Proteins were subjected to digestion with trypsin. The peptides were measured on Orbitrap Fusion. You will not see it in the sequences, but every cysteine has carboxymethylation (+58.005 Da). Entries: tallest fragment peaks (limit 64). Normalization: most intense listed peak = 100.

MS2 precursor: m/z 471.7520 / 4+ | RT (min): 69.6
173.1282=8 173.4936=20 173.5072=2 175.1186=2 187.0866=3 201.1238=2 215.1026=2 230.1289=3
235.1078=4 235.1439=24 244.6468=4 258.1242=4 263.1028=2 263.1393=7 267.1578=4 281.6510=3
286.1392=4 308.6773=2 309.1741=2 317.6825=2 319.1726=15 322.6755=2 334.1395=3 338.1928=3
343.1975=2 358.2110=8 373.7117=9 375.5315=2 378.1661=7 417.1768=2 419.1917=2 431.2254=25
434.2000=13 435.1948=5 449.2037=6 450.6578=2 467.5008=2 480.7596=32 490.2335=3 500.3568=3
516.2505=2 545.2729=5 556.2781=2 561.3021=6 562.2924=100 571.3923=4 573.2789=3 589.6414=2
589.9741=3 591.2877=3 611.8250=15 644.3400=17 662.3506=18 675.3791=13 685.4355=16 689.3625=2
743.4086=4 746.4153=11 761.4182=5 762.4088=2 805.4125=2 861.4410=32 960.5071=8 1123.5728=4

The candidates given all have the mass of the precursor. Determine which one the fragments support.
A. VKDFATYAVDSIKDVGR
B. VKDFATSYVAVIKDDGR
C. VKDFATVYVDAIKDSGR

C; VKDFATVYVDAIKDSGR. The b and y ions that match come to 5 for A, 5 for B and 19 for C.

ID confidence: high, 99%
Annotation:
173.1282,internal-TV-CO
175.1186,y1
201.1238,internal-TV
215.1026,internal-VD
235.1078,internal-DF-CO
235.1439,internal-VY-CO
263.1028,internal-DF
263.1393,internal-VY
281.6510,y5 2+
286.1392,internal-VDA
319.1726,y3
322.6755,b6-H2O 2+
334.1395,internal-DFA
338.1928,y6 2+
343.1975,b3
373.7117,y7 2+
378.1661,internal-YVD
417.1768,y4-NH3
431.2254,y8 2+
434.2000,y4
449.2037,internal-YVDA
480.7596,y9 2+
545.2729,y5-NH3
561.3021,b5
562.2924,y5
611.8250,y11 2+
644.3400,b6-H2O
662.3506,b6
675.3791,y6
743.4086,b7-H2O
746.4153,y7
761.4182,b7
861.4410,y8
960.5071,y9
1123.5728,y10